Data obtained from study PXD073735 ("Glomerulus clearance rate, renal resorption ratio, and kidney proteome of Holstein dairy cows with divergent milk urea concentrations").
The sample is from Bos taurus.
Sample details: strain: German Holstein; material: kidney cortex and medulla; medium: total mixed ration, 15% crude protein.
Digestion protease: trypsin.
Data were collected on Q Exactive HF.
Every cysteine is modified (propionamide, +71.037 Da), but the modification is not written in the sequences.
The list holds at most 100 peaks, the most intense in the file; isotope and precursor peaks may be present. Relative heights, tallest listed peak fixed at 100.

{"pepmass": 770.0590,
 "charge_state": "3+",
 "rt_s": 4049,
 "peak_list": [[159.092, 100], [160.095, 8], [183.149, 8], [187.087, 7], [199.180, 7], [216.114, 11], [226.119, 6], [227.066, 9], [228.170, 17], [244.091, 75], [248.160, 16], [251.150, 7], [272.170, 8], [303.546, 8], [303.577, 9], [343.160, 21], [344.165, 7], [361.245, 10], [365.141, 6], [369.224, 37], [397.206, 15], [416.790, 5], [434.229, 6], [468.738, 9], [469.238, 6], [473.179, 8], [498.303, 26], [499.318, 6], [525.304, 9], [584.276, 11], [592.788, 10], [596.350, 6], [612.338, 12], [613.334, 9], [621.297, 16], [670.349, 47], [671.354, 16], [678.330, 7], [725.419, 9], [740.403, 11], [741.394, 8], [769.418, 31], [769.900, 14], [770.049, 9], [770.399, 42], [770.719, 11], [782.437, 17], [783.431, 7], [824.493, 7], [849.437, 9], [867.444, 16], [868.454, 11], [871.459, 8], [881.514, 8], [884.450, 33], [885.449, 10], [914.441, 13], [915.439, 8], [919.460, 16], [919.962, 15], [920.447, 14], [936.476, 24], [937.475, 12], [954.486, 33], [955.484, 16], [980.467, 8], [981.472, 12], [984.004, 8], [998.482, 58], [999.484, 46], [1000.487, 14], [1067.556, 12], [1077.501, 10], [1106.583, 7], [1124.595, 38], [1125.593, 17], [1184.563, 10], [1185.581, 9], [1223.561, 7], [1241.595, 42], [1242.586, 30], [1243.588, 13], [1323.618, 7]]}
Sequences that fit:
1. DQVKPIADSLGWNDVGDHLTK (confidence 99%)
Mods: none
Theoretical neutral mass: 2307.1495 Da
Mass error: +2.4 ppm
Explained intensity: 67%
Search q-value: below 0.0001
Protein: Glutamyl aminopeptidase (ENPEP, Q32LQ0)
Position in protein: 723-743
Taxon: Bos taurus
Measured neutral mass: 2307.155 Da
Stretches of unproven order: D1-Q2, P5-D8, D14-V15, G16-D17, T20-K21
Interpreted peaks:
mz,ion
159.092,immonium W
244.091,b2
998.482,y9
670.349,y6
999.484,y9 M+1
1241.595,y11
1124.595,b11
884.450,y8
954.486,b9
498.303,y4
936.476,b9-18
343.160,b3
1125.593,b11 M+1
228.170,int(VK)
671.354,y6 M+1
955.484,b9 M+1
867.444,b8
919.460,y17^2+
621.297,y11^2+
248.160,y2
397.206,int(PIAD)
919.962,y17^2+ M+1
1000.487,y9 M+2
981.472,y9-17
937.475,b9-18 M+1
1067.556,b10
868.454,b8 M+1
584.276,y10-17^2+
1184.563,y10
885.449,y8 M+1
592.788,y10^2+
361.245,y3
770.049,parent^3+
227.066,b2-17
468.738,b9-18^2+
849.437,b8-18
473.179,int(GWND)
980.467,y9-18
160.095,immonium W M+1
1106.583,b11-18
251.150,int(HL)
344.165,b3 M+1
1223.561,y11-18
434.229,b8^2+
469.238,b9-18^2+ M+1